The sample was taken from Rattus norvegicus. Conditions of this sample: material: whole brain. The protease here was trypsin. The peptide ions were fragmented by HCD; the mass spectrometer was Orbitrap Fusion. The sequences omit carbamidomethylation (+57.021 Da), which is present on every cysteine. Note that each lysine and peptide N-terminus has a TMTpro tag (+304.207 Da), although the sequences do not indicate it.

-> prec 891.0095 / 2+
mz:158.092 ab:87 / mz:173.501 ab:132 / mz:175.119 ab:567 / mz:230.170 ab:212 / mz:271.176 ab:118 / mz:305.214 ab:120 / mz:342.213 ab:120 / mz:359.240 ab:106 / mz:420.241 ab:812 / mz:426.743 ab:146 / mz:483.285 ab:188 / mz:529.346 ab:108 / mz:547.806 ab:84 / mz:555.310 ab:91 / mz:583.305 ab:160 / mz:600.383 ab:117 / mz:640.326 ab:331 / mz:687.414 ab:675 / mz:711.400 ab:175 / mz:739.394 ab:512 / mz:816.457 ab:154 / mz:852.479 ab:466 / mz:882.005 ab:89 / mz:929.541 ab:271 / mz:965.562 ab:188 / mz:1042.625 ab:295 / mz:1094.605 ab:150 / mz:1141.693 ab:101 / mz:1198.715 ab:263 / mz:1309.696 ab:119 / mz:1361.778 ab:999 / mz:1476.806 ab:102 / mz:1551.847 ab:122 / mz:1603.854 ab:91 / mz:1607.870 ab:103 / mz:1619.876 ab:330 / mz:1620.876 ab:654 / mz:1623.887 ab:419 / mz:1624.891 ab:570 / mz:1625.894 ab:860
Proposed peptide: DYGVLLESAGIALR - 0.99
Mods: only the fixed ones
Calculated mass: 1780.0055 Da
Mass error: -0.6 ppm
Explained intensity: 64%
Backbone bonds with an ion: 12 of 13
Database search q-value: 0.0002
Taxon: Rattus norvegicus
Residues whose order the peaks leave open: A12-L13
Peak annotations: 158.09 = y1-NH3; 175.12 = y1; 271.18 = y2-NH3; 305.21 = tag ion; 342.21 = y3-NH3; 359.24 = y3; 420.24 = b1; 529.35 = y5; 555.31 = a2; 583.31 = b2; 600.38 = y6; 640.33 = b3; 687.41 = y7; 711.40 = a4; 739.39 = b4; 816.46 = y8; 852.48 = b5; 882.01 = precursor-H2O 2+; 929.54 = y9; 965.56 = b6; 1042.63 = y10; 1094.61 = b7; 1141.69 = y11; 1198.72 = y12; 1309.70 = b10; 1361.78 = y13